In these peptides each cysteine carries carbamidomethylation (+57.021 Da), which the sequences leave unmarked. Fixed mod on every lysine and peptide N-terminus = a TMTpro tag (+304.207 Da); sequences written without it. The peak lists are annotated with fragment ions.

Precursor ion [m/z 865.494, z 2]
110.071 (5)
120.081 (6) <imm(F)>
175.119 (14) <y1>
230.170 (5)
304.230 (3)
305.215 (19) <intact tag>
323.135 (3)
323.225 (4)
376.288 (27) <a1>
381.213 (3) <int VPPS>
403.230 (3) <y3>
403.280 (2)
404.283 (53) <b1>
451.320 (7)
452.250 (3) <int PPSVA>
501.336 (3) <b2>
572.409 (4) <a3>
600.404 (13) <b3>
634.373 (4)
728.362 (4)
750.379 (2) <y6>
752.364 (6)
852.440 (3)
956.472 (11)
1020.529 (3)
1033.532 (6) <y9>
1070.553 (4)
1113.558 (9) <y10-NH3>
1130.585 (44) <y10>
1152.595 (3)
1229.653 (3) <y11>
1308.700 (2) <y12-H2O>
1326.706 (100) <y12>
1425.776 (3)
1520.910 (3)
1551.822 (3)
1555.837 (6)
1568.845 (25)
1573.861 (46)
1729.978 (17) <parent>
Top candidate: VPVPPSVAFELDR - 0.99
Mods: only the fixed ones
Elemental formula: C74[13C]7H129N17[15N]2O22
Intensity explained: 68%
Cleavages seen: 7 of 12
Measured neutral mass: 1728.973 Da

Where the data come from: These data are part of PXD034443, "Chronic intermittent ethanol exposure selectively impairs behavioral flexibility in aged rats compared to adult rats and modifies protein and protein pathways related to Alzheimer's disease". organism=Rattus norvegicus. Enzyme used for proteolysis: trypsin. The instrument in this experiment was Q Exactive HF.